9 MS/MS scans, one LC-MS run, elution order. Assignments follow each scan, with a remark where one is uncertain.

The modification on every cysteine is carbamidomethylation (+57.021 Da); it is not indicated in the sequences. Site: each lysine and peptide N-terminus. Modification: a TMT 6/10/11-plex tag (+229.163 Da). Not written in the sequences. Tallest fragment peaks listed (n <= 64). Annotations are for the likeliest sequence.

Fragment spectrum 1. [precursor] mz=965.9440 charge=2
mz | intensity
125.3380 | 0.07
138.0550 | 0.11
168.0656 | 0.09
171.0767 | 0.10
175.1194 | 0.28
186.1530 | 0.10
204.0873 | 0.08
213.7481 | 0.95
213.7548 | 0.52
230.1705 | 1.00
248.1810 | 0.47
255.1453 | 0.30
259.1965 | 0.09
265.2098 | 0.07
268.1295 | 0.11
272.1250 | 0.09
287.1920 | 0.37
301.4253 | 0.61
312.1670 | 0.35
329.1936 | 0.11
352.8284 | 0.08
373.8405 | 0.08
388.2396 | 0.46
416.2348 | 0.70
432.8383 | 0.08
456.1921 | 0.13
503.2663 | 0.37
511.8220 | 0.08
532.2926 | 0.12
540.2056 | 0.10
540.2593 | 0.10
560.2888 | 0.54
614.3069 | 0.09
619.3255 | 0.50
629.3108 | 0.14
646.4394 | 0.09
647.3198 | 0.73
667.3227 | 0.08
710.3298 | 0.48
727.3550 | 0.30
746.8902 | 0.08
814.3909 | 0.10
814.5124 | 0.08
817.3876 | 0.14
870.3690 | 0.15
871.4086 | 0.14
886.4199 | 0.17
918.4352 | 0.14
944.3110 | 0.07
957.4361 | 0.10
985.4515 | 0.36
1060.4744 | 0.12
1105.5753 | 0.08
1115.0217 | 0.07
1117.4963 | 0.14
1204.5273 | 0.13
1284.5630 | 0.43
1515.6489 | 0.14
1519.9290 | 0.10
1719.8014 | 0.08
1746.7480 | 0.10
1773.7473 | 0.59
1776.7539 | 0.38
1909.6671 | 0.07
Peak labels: y1+ +R 175.1194 | y3+ +GP 329.1936 | y6+ +GPM 614.3069 | y7+ +P(ox) 727.3550 | y8+ +S 814.3909 | y9+ +G 871.4086 | y10+ +N 985.4515 | y13+ +P(ox)GE 1284.5630 | y16+ +SGS 1515.6489 | b1+ +G 287.1920 | b2+ +E 416.2348 | b3+ +S 503.2663 | b4+ +G 560.2888 | b5+ +S 647.3198 | b7+ +P(ox)G 817.3876 | b9+ +EN 1060.4744 | b10+ +G 1117.4963 | b11+ +S 1204.5273 | y2-NH3+ 255.1453 | y3-NH3+ 312.1670 | y5-NH3+ 540.2593 | y7-NH3+ 710.3298 | b5-H2O+ 629.3108 | a1+ 259.1965 | a2+ 388.2396 | a4+ 532.2926 | a5+ 619.3255 | prec-NH3++ 957.4361 | internal-P(ox)G 171.0767 | internal-P(ox)GP 268.1295 | internal-P(ox)GPMG 456.1921 | tag ion 230.1705
Possible peptides:
* GESGSP(ox)GENGSP(ox)GPMGPR (0.70)
* something unlisted (0.30)
Neutral mass: 1929.873 Da

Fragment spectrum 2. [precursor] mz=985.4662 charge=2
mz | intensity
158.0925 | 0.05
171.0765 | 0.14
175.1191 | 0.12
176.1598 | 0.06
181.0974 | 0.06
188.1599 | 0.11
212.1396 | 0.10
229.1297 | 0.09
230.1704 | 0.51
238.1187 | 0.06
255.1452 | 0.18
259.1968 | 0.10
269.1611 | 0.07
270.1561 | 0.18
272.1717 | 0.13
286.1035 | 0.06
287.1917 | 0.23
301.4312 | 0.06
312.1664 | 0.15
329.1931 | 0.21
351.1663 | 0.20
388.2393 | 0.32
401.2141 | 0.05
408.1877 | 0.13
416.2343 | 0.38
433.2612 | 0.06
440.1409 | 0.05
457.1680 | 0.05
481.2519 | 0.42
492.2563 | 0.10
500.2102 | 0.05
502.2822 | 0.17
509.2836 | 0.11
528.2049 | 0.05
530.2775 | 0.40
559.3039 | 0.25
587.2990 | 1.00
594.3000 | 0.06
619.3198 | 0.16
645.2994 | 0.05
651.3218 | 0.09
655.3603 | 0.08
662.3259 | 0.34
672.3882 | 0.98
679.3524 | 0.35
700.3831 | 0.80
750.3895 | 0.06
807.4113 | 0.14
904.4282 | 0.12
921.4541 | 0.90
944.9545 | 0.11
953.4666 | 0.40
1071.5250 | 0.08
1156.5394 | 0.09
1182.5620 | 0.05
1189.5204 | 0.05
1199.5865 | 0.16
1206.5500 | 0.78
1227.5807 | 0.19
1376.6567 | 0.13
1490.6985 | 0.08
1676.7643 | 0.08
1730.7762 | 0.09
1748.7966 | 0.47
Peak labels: y1+ +R 175.1191 | y2+ +P 272.1717 | y3+ +G 329.1931 | b1+ +G 287.1917 | b2+ +E 416.2343 | b3+ +N 530.2775 | b4+ +G 587.2990 | b5+ +L 700.3831 | b10+ 1156.5394 | b11+ +A 1227.5807 | y1-NH3+ 158.0925 | y2-NH3+ 255.1452 | y3-NH3+ 312.1664 | y5-CH4SO+ 509.2836 | y7-CH4SO+ 679.3524 | y8-CH4SO+ 750.3895 | y9-CH4SO+ 807.4113 | y10-CH4SO+ 921.4541 | y13-CH4SO+ 1206.5500 | y15-CH4SO+ 1376.6567 | y16-CH4SO+ 1490.6985 | a1+ 259.1968 | a2+ 388.2393 | a3+ 502.2822 | a4+ 559.3039 | a5+ 672.3882 | a11+ 1199.5865 | prec-CH4SO++ 953.4666 | internal-P(ox)GD 286.1035 | internal-P(ox)GDNG 457.1680 | internal-P(ox)GDNGA 528.2049 | tag ion 230.1704
Possible peptides:
* GENGLP(ox)GDNGAP(ox)GPM(ox)GPR (0.40)
* GENGLP(ox)GDNGAP(ox)GP(ox)MGPR (0.30)
* something unlisted (0.30)
Same sequence; the site is what is uncertain.
Neutral mass: 1968.918 Da

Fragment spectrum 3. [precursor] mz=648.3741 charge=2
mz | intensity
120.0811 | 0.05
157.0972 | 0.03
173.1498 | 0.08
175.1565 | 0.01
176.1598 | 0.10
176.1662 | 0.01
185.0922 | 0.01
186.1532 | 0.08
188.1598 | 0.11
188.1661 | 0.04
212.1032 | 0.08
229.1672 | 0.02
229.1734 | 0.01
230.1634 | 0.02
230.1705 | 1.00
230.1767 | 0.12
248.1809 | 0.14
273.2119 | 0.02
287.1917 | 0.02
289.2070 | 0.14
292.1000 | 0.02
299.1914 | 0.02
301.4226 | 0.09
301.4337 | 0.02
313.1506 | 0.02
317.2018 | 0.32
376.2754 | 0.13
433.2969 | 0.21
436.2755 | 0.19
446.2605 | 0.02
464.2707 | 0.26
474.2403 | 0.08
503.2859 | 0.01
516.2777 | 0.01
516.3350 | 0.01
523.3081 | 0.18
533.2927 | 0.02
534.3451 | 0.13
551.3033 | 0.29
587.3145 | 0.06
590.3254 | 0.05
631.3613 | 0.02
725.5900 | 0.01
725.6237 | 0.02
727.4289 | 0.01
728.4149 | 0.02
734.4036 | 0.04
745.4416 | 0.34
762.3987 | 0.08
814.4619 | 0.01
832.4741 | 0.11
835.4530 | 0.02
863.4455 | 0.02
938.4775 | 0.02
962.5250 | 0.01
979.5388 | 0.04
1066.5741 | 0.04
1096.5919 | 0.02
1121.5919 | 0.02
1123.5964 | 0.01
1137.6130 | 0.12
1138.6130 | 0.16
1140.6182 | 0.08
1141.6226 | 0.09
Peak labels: y1+ +K 376.2754 | y2+ +G 433.2969 | y3+ +T 534.3451 | y5+ +PN 745.4416 | y6+ +S 832.4741 | y7+ +F 979.5388 | b1+ +S 317.2018 | b2+ +F 464.2707 | b3+ +S 551.3033 | b5+ +PN 762.3987 | b6+ +T 863.4455 | y3-H2O+ 516.3350 | y4-NH3+ 631.3613 | y5-H2O+ 727.4289 | y5-NH3+ 728.4149 | y6-H2O+ 814.4619 | b2-H2O+ 446.2605 | b3-H2O+ 533.2927 | a1+ 289.2070 | a2+ 436.2755 | a3+ 523.3081 | a5+ 734.4036 | a6+ 835.4530 | internal-SP-CO 157.0972 | internal-SP 185.0922 | internal-PN 212.1032 | internal-PNT 313.1506 | imm. F 120.0811 | tag ion 230.1705
Possible peptides:
* SFSPNTGK (0.99)
Modifications: only the fixed ones
Elemental formula: C52[13C]8H96N12[15N]2O17
Protein's organism: Mus musculus
Neutral mass: 1294.734 Da

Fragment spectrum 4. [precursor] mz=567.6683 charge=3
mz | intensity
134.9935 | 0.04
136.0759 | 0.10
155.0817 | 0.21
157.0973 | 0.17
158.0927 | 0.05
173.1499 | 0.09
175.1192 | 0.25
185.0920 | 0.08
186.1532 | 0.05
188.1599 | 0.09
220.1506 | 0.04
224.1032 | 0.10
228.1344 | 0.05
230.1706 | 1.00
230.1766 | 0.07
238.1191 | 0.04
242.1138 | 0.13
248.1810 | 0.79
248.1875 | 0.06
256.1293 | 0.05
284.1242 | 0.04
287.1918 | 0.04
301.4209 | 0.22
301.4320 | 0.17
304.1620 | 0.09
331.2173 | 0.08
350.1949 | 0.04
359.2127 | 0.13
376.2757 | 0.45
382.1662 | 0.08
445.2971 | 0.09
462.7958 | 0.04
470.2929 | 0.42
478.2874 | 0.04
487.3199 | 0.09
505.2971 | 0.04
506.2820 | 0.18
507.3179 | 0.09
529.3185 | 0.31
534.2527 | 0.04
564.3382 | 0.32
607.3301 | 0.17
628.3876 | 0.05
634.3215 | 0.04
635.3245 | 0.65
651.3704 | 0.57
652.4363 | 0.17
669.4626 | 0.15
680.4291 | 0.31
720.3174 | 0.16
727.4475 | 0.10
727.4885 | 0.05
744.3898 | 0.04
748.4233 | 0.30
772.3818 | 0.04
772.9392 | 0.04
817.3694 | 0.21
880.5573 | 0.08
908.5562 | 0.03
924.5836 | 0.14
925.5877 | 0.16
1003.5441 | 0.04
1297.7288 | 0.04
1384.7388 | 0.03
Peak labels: y1+ +K 376.2757 | y2+ +M 507.3179 | y3+ +G 564.3382 | y4+ +S 651.3704 | y5+ +P 748.4233 | y8+ +PGT 1003.5441 | b1+ +T 331.2173 | b2+ +R 487.3199 | b2-NH3+ 470.2929 | b4-NH3+ 680.4291 | internal-PSG-H2O 224.1032 | internal-PGT-H2O 238.1191 | internal-PSG 242.1138 | internal-PGT 256.1293 | tag ion 230.1706
Possible peptides:
* TRPLPGTPSGMK isolated at M+1 (0.99)
Modifications: only the fixed ones
Elemental formula: C69[13C]8H132N18[15N]2O20S
Protein's organism: Mus musculus
Neutral mass: 1699.983 Da (M+1 peak)

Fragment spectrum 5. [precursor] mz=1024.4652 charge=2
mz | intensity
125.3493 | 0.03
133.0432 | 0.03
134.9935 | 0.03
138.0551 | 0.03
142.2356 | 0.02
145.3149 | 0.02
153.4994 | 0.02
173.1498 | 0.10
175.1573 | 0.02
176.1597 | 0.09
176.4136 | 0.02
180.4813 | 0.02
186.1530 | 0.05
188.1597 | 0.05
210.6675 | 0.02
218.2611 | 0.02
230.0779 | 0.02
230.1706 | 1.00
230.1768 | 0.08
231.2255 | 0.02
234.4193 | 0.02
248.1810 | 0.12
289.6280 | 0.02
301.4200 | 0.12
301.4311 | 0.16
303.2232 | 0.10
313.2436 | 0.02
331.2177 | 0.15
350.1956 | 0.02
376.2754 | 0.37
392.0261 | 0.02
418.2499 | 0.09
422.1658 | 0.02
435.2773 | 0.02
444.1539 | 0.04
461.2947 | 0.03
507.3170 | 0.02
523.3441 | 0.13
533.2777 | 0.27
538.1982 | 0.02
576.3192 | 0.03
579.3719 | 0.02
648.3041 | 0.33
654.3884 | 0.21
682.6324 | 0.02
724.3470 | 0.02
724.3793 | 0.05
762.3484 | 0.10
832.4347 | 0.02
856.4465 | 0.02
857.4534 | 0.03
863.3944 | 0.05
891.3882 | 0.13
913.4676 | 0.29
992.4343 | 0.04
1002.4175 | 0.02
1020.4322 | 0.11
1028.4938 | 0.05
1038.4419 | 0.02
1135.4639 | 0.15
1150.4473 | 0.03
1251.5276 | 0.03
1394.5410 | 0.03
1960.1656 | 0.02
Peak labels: y1+ +K 376.2754 | y2+ +F 523.3441 | y3+ +M 654.3884 | y5+ +SD 856.4465 | y6+ +G 913.4676 | y7+ +N(deam) 1028.4938 | b1+ +T 331.2177 | b2+ +S 418.2499 | b3+ +D 533.2777 | b4+ +D 648.3041 | b5+ +N 762.3484 | b6+ +E 891.3882 | b7+ +E 1020.4322 | b8+ +N(deam) 1135.4639 | b11+ +GSD 1394.5410 | b7-H2O+ 1002.4175 | a1+ 303.2232 | a6+ 863.3944 | a7+ 992.4343 | internal-DN 230.0779 | tag ion 230.1706
Possible peptides:
* TSDDNEEN(deam)GSDMFK (0.99)
Modifications: deamidation on N8
Elemental formula: C78[13C]8H132N18[15N]2O35S
Neutral mass: 2046.916 Da

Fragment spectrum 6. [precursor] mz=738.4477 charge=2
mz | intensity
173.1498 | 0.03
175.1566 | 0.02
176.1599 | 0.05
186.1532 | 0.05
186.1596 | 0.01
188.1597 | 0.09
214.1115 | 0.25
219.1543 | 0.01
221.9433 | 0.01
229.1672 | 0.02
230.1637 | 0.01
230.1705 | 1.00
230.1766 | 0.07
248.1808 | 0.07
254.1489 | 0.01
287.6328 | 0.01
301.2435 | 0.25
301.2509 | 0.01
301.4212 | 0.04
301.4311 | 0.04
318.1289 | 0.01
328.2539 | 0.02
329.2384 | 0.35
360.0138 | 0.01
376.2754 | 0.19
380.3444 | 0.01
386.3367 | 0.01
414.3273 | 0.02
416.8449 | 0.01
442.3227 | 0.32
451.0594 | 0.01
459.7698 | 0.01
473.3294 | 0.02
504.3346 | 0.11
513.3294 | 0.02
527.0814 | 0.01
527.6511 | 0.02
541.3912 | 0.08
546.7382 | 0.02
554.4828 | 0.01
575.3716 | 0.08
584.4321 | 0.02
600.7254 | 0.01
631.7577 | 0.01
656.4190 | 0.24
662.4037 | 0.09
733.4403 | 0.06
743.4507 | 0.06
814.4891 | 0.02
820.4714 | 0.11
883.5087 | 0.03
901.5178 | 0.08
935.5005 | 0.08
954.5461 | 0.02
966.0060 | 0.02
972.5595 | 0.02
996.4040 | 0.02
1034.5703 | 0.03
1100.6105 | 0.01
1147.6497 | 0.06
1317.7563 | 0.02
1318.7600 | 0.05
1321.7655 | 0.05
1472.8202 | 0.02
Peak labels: y1+ +K 376.2754 | y2+ +Q 504.3346 | y3+ +A 575.3716 | y4+ +S 662.4037 | y5+ +A 733.4403 | y6+ +S 820.4714 | y7+ +N(deam) 935.5005 | y8+ +V 1034.5703 | y9+ +L 1147.6497 | b1+ +V 329.2384 | b2+ +L 442.3227 | b3+ +V 541.3912 | b4+ +N(deam) 656.4190 | b5+ +S 743.4507 | b6+ +A 814.4891 | b7+ +S 901.5178 | b8+ +A 972.5595 | b9+ +Q 1100.6105 | b7-H2O+ 883.5087 | b8-H2O+ 954.5461 | a1+ 301.2435 | a2+ 414.3273 | tag ion 230.1705
Possible peptides:
* VLVN(deam)SASAQK (0.99)
Modifications: deamidation on N4
Elemental formula: C59[13C]8H116N14[15N]2O20
Protein's organism: Mus musculus
Neutral mass: 1474.881 Da

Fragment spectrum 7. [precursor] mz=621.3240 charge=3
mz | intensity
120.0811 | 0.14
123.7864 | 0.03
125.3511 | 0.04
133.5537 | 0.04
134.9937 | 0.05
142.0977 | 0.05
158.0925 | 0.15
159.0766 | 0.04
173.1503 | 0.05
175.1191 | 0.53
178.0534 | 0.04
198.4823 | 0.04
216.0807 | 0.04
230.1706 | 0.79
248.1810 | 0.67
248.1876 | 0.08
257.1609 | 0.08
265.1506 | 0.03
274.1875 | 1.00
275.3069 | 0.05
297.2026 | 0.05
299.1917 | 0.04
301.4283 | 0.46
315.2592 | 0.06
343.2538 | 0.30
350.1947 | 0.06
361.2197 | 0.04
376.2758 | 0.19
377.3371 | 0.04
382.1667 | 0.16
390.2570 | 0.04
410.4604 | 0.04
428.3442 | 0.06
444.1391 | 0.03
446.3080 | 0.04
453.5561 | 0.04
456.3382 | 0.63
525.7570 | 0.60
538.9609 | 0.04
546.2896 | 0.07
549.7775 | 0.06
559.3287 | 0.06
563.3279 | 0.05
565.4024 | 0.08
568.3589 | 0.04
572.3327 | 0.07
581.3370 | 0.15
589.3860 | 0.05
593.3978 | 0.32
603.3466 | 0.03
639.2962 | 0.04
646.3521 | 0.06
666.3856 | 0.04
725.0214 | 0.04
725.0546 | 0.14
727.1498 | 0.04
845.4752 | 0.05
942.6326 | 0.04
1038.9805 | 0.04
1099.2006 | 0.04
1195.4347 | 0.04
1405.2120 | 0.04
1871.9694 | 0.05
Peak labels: y1+ +R 175.1191 | y2+ +V 274.1875 | y6+ 646.3521 | b1+ +L 343.2538 | b2+ +L 456.3382 | b3+ +H 593.3978 | b3++ 297.2026 | b5++ +VS 390.2570 | y1-NH3+ 158.0925 | y2-NH3+ 257.1609 | a1+ 315.2592 | a2+ 428.3442 | a3+ 565.4024 | tag ion 230.1706
Possible peptides:
* LLHVSECM(ox)GTVDVR isolated at M+1 (0.99)
Modifications: oxidation on M8
Elemental formula: C75[13C]4H134N21[15N]O25S2
Neutral mass: 1860.950 Da (M+1 peak)

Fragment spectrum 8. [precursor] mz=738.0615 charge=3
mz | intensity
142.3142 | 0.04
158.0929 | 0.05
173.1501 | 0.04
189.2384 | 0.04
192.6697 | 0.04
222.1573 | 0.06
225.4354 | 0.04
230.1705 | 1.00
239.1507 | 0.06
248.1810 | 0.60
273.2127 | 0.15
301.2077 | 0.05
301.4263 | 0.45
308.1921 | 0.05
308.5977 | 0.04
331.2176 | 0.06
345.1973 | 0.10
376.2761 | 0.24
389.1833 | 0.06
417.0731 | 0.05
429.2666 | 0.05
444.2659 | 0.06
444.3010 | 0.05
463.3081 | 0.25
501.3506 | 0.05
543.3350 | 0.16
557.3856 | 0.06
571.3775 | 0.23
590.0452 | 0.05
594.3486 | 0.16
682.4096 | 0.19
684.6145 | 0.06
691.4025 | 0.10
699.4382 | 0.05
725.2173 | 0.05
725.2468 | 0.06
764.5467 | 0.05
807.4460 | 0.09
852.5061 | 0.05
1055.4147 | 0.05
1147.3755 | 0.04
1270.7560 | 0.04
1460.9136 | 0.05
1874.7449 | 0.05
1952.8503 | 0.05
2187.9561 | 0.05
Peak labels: y1+ +K 376.2761 | y2+ +S 463.3081 | y3+ +M 594.3486 | y4+ +P 691.4025 | b1+ +D 345.1973 | b2+ +V 444.2659 | b3+ +V 543.3350 | b4+ +R 699.4382 | b4-NH3+ 682.4096 | internal-PYQ 389.1833 | tag ion 230.1705
Possible peptides:
* DVVRPYQTMSNPMSK isolated at M+1 (0.95)
Modifications: only the fixed ones
Elemental formula: C90[13C]8H161N23[15N]2O28S2
Protein's organism: Mus musculus
Neutral mass: 2211.163 Da (M+1 peak)

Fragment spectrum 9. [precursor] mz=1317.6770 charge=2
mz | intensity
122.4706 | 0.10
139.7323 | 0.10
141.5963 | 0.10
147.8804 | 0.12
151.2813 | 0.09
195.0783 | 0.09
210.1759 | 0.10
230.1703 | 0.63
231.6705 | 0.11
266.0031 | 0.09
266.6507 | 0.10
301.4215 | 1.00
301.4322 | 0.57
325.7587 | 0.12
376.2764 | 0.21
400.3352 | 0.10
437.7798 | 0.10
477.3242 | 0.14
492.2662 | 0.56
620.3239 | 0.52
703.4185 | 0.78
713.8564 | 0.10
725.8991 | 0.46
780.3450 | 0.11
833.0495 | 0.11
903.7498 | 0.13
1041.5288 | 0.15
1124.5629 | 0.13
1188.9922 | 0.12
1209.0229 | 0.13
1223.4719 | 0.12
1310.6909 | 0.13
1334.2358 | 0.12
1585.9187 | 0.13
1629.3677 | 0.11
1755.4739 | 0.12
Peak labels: y1+ +K 376.2764 | y2+ +T 477.3242 | y4+ +PE 703.4185 | b2+ +FD 492.2662 | b3+ +Q 620.3239 | tag ion 230.1703
Possible peptides:
* FDQLYGSTITSCQQAPETK isolated at M+2 (0.90)
Modifications: only the fixed ones
Elemental formula: C109[13C]8H184N26[15N]2O38S
Protein's organism: Mus musculus
Neutral mass: 2633.339 Da (M+2 peak)

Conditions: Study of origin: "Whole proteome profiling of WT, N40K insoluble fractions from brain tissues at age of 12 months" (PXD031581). Sample species: Mus musculus. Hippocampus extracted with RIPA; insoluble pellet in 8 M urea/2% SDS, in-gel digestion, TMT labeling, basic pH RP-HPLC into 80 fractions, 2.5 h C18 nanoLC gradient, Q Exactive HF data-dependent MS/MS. Sample details: run type: fraction series; material: hippocampus; time: 12 months of age; extract: RIPA-insoluble fraction (8 M urea, 2% SDS); tmt mix: wild type and N40K transgenic; fraction: 15. Cleaved with trypsin. Fragmentation by HCD; spectra measured on Q Exactive HF.